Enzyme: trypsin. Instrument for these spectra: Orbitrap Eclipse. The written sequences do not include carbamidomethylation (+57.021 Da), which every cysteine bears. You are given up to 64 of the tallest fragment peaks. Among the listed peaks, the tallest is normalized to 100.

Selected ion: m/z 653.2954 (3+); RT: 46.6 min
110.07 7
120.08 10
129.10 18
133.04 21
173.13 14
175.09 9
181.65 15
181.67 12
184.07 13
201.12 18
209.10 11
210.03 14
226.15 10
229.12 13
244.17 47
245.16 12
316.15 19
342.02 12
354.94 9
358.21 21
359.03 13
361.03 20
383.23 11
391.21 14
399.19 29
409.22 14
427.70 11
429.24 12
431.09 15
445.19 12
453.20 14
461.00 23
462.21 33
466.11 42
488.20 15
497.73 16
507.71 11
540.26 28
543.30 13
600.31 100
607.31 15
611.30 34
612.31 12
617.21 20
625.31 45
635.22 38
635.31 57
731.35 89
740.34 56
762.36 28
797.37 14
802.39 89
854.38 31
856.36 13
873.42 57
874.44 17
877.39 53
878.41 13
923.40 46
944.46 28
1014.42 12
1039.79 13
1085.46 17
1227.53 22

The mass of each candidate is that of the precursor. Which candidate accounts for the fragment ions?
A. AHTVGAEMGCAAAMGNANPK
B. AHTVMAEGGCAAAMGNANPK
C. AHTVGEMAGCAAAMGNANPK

(B)
Matches among the b and y ions: 19 for A, 22 for B and 19 for C.

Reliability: near certain, 99%
Assigned peaks:
244.17 → y2
358.21 → y3
429.24 → y4
543.30 → y5
600.31 → y6
731.35 → y7
802.39 → y8
873.42 → y9
944.46 → y10
209.10 → b2
409.22 → b4
540.26 → b5
611.30 → b6
740.34 → b7
797.37 → b8
399.19 → b8(2+)
854.38 → b9
427.70 → b9(2+)
1014.42 → b10
507.71 → b10(2+)
1085.46 → b11
1227.53 → b13
129.10 → y1-18
226.15 → y2-18
391.21 → b4-18
173.13 → int(TV-28)
201.12 → int(TV)
110.07 → imm(H)
133.04 → imm(C(cam))